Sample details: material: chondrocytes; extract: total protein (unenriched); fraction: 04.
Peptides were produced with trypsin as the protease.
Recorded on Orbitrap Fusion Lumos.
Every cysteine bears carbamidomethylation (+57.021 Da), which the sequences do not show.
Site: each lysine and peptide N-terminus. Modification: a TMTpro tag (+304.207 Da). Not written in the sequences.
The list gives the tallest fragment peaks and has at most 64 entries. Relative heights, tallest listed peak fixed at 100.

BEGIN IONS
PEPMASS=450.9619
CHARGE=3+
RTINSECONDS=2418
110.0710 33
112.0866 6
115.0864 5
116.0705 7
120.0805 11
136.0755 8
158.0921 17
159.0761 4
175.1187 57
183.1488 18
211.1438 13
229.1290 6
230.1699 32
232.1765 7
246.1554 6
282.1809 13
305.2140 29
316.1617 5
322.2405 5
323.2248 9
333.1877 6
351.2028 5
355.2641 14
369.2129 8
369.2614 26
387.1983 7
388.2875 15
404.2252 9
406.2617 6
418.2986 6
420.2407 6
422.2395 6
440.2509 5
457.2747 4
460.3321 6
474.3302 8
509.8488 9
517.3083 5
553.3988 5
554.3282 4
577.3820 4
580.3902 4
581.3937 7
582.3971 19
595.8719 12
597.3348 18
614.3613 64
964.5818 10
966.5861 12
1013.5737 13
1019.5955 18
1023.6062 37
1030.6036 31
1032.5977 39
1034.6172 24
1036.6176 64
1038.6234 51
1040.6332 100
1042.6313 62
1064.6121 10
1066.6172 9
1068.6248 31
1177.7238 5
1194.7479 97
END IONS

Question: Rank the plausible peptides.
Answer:
#1 KPIASAR: confident, 99%

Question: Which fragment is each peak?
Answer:
mz,ion
614.3613,y6
175.1187,y1
305.2140,whole tag
369.2614,b1++
597.3348,y6-NH3
158.0921,y1-NH3
282.1809,PIA internal
404.2252,y4
509.8488,b4++
369.2129,PIAS internal
474.3302,b3++
387.1983,y4-NH3
229.1290,y2-NH3
333.1877,y3
246.1554,y2
112.0866,imm. R-NH3
440.2509,PIASA internal
316.1617,y3-NH3
517.3083,y5

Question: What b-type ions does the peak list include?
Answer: b1, b3 and b4.

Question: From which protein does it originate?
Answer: Heterochromatin protein 1-binding protein 3 (Hp1bp3, Q3TEA8), residues 527 to 533.